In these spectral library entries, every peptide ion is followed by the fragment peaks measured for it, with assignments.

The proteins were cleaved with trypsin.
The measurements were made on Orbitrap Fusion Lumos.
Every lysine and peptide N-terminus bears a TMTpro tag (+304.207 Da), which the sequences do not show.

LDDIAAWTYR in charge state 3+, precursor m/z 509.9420
648.352|100 <b3>,
696.345|29 <y5>,
767.383|29 <y6>,
625.308|27 <y4>,
226.817|24,
439.230|21 <y3>,
761.436|16 <b4>,
533.326|11 <b2>,
418.299|9 <b1>,
159.092|9 <imm W>,
832.473|7 <b5>,
226.833|6,
175.119|5 <y1>,
422.205|5 <y3-NH3>,
647.353|4,
304.645|4 <y4-NH3 2+>,
489.335|4,
338.182|4 <y2>,
305.214|3 <tag ion>,
187.087|3,
576.368|3,
745.524|3,
376.251|3,
451.320|3,
439.267|2,
903.517|2 <b6>,
258.123|2 <int(AW)>,
321.156|2 <y2-NH3>,
237.123|2 <int(TY-CO)>,
538.351|2,
733.445|2 <a4>,
390.302|2 <a1>,
607.301|2 <y4-H2O>,
477.122|2,
605.403|2,
265.119|2 <int(TY)>,
231.062|2 <int(DD)>,
386.187|2,
1211.196|2,
978.149|2,
675.412|2,
420.952|2,
324.681|1,
1110.730|1,
445.258|1,
206.413|1
Confidence in the match: 0.99